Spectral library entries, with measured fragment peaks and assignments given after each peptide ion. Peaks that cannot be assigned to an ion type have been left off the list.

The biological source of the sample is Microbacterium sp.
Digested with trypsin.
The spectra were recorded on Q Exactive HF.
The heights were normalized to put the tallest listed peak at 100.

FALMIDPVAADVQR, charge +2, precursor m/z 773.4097
120.081 : 16 F immonium
175.119 : 12 y1
191.118 : 16 a2
217.137 : 17 internal-LM-CO
219.113 : 50 b2
245.133 : 12 internal-LM
332.196 : 46 b3
360.161 : 4 internal-MID
402.248 : 14 y3
435.240 : 3 a4
463.238 : 12 b4
659.344 : 4 y6
855.468 : 100 y8
970.498 : 41 y9
1083.582 : 29 y10
1214.616 : 13 y11
ID confidence: 99%